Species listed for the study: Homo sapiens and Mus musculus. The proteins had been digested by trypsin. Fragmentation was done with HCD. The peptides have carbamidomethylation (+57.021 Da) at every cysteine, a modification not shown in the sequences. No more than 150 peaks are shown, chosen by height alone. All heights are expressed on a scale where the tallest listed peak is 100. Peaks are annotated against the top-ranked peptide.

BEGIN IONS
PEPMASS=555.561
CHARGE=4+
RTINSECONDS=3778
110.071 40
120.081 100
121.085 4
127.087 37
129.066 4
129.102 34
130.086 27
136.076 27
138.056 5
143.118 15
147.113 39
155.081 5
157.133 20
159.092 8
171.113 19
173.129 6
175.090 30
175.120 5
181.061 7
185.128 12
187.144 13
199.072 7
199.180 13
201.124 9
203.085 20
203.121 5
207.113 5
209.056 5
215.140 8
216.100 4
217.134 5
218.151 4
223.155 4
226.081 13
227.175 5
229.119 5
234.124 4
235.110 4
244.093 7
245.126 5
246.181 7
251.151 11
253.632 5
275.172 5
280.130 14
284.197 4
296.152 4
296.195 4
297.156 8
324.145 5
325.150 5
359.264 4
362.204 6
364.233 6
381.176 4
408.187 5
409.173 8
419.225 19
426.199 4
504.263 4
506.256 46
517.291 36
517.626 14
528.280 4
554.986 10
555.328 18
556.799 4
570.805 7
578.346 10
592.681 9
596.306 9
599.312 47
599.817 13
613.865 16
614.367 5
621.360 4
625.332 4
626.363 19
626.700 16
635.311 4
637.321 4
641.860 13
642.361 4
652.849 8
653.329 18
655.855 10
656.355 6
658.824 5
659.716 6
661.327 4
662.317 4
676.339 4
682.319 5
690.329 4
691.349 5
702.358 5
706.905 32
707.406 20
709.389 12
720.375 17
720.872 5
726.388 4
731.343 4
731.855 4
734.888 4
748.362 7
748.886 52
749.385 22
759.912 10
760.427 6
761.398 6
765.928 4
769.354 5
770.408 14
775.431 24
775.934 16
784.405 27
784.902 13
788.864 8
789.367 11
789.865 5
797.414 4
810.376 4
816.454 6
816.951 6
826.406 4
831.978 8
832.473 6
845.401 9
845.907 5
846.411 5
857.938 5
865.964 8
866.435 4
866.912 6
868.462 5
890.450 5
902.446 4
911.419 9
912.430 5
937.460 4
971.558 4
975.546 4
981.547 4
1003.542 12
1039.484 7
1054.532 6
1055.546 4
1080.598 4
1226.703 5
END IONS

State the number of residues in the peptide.
It has 19 residues.

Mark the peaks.
mz,ion
147.113,y1
246.181,y2
359.264,y3
971.558,y8
578.346,y10++
613.865,y11++
706.905,y12++
775.431,y13++
517.291,y13+++
831.978,y14++
592.681,y15+++
626.363,y16+++
244.093,b2
129.102,y1-H2O
130.086,y1-NH3
226.081,b2-H2O
325.150,b3-H2O
426.199,b4-H2O
216.100,a2
364.233,int LLH
110.071,imm. H
159.092,imm. W
517.626,y13+++ iso1
614.367,y11++ iso1
626.700,y16+++ iso1
707.406,y12++ iso1
775.934,y13++ iso1
832.473,y14++ iso1

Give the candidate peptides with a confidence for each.
ENVTLLHWAAINNRIDLVK [99%]
Likely also present: WRYPSLSLHGIEGAFSGSGAK (4+), giving y2 218.151, y3 275.172, y4 362.204, y5 419.225, y6 506.256, y7 653.329, b7 890.450, b8 1003.542